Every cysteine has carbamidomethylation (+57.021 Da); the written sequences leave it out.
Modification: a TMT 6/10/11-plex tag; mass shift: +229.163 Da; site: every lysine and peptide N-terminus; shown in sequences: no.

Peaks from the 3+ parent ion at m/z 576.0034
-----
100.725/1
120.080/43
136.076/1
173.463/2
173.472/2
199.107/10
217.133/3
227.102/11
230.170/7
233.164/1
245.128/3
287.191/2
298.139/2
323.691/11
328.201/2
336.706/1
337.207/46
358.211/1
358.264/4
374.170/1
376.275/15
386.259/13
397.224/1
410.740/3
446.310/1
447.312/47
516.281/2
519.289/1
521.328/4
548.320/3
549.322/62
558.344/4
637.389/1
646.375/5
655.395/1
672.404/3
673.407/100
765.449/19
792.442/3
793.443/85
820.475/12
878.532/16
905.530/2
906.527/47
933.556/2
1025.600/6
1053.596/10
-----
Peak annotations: 120.080: imm. F, 136.076: imm. Y, 199.107: int PE-CO, 217.133: int PF-CO, 227.102: int PE, 230.170: tag ion, 245.128: int PF, 287.191: b1, 298.139: int PEA, 328.201: y4-H2O 2+, 337.207: y4 2+, 358.211: int PFL, 358.264: a2, 374.170: int FPE, 376.275: y1, 386.259: b2, 410.740: y5 2+, 447.312: y2, 521.328: a3, 549.322: b3, 558.344: y3-H2O, 646.375: b4, 655.395: y4-H2O, 673.407: y4, 765.449: a5, 793.443: b5, 820.475: y5, 878.532: a6, 906.527: b6, 933.556: y6, 1025.600: a7, 1053.596: b7
Likeliest peptide: GVYPFLFPEAK
Conf.: 0.99
Mods: only the fixed ones
Calculated mass: 1724.9907 Da
Error: -1.4 ppm
Cleavages seen: 9 of 10
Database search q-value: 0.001
Source protein: Pyruvate kinase (CTHT_0017880, G0S2N6)
Precursor neutral mass: 1724.988 Da
Order taken from the database: P8-E9

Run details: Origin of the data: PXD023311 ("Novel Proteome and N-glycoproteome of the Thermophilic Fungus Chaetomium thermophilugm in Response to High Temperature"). The sample was taken from Thermochaetoides thermophila. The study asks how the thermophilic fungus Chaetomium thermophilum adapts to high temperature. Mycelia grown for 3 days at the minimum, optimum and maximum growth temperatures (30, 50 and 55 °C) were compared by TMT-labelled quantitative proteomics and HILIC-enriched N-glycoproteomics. Recorded for this sample: strain: CGMCC 3.17990; material: mycelium; medium: CCM medium; time: 3 days growth; temperature: 30, 50 and 55 °C mixed in one TMT set; fraction: 2. The enzyme used for digestion was trypsin. Instrument: Q Exactive Plus, HCD.